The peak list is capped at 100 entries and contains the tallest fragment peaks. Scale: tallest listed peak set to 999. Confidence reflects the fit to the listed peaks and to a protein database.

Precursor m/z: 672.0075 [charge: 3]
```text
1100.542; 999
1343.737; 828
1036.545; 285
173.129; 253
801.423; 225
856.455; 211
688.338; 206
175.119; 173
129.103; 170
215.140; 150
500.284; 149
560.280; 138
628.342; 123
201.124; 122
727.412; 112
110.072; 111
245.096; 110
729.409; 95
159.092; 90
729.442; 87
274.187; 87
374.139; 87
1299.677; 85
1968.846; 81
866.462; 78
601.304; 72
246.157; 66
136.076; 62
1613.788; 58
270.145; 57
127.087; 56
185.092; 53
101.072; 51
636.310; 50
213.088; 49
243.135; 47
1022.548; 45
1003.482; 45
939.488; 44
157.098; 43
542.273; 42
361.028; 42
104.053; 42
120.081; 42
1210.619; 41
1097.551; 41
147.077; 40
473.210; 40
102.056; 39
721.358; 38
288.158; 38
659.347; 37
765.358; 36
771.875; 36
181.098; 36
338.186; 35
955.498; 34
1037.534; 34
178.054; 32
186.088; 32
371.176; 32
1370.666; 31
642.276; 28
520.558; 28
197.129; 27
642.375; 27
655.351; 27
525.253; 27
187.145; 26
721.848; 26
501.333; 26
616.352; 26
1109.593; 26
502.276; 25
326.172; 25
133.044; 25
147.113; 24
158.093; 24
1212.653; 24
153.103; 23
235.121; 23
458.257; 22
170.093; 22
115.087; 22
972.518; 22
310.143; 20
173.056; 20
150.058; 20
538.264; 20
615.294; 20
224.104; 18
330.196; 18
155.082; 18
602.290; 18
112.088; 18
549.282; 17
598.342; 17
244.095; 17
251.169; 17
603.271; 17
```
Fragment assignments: Imm-Q = 101.072, Imm-H = 110.072, Imm-R-NH3 = 112.088, Imm-C(cam) = 133.044, y1-NH3 = 158.093, a2 = 173.129, y1 = 175.119, b2 = 201.124, y2 = 246.157, b3-H2O = 270.145, b3 = 288.158, y5 = 502.276, y6-NH3 = 598.342, y14^2 = 721.358, y7 = 729.409, y15^2 = 771.875, y8 = 866.462, y19-NH3^2 = 955.498, y10 = 1022.548, y11 = 1109.593, y12 = 1210.619, y13 = 1370.666, y16 = 1613.788
Rank 1: SISIATAC(+57.02)TSGVHNIGQAAR
Confidence in the match: 0.99
Modified residues: carbamidomethylation on C8
Theoretical neutral mass: 2013.0062 Da
Error: -2.7 ppm
Intensity explained: 19%
Backbone bonds with an ion: 14 of 19
Specificity: one end was not made by the enzyme

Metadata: In terms of species, the sample is from Enterobacter cloacae. Conditions of this sample: strain: ATCC 23355; material: cell lysate; extract: streptavidin enrichment of click-labelled proteins. The digestion used trypsin. Measured on Q Exactive Plus. Fragments with a clear isotope pattern were recalculated as singly charged ions.